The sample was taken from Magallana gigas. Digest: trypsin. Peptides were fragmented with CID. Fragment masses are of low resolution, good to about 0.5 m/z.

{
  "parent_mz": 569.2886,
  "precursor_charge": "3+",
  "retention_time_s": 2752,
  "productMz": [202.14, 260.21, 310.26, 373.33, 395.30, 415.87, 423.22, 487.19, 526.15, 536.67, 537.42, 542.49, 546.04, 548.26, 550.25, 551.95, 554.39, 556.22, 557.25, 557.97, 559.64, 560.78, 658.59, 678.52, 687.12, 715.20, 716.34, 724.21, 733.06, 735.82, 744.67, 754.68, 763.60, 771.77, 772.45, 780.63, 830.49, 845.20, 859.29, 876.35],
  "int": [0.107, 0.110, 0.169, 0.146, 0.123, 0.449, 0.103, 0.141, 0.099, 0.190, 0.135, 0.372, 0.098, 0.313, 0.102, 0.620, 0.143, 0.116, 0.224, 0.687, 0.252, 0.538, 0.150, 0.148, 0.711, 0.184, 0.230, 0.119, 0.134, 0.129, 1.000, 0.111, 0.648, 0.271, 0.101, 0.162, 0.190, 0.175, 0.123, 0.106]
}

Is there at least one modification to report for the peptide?
Yes. What should be reported: dioxidation on W1 and oxidation on M9.

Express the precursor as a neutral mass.
1704.844 Da, where the mass equals 3 times (m/z − 1.00728).

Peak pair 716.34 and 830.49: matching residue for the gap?
The residue mass of asparagine (N) is 114.04, which matches the gap of 114.15.

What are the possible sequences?
  W[+31.9898]DGKDIENM[+15.9949]PVLIK: fairly high, 85%
  W[+31.9898]DGKDIENMP[+15.9949]VLIK: very low, 5%
Same sequence; the site is what is uncertain.

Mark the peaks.
260.21: y2, 373.33: y3, 415.87: y7²⁺, 536.67: y9²⁺, 658.59: y11²⁺ or b11-H2O²⁺, 687.12: y12²⁺, 716.34: y6, 724.21: b12²⁺, 744.67: y13²⁺, 780.63: b13²⁺, 830.49: y7, 876.35: b7